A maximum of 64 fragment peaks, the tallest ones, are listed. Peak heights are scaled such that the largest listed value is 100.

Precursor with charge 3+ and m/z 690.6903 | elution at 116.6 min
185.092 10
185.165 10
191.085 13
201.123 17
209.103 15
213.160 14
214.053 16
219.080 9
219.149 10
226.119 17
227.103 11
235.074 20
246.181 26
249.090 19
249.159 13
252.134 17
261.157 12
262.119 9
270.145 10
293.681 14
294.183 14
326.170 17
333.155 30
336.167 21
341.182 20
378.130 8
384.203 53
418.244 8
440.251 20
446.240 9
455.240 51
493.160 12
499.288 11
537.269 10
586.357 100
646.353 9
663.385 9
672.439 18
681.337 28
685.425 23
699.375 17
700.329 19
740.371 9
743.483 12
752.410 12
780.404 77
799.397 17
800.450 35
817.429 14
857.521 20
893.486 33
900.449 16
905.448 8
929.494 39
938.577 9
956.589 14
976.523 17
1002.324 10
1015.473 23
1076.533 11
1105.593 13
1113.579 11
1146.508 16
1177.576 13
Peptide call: FVHAPEVITM(ox)EDVPATAVK
Confidence: 99%
Runners-up: none in contention
Mods: oxidation on M10 | Monoisotopic mass: 2069.0503 Da | Precursor mass error: -0.6 ppm | Share of listed intensity explained: 61% | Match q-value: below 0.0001 | Protein's organism: Chlorobaculum tepidum
Explained peaks:
185.165,internal VI-CO
201.123,y4-NH3++
209.103,internal HA
213.160,internal VI
219.149,a2
227.103,internal PE
246.181,y2
249.090,internal TM(ox)
252.134,internal PAT-H2O
270.145,internal PAT
293.681,y6++
326.170,internal PEV
341.182,internal PATA
378.130,internal TM(ox)E
384.203,b3
440.251,internal PATAV
455.240,b4
493.160,internal TM(ox)ED
586.357,y6
681.337,b6
685.425,y7
752.410,a7
780.404,b7
800.450,y8
893.486,b8
929.494,y9
976.523,b9-H2O
1076.533,y10
1113.579,y11-CH4SO
1177.576,y11

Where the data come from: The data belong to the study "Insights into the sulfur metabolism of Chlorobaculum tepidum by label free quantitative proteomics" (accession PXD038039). The origin of the sample is Chlorobaculum tepidum TLS. Conditions of this sample: material: whole cell lysate; time: 40 hours post incubation. Proteolysis was carried out with trypsin. Fragmented using HCD.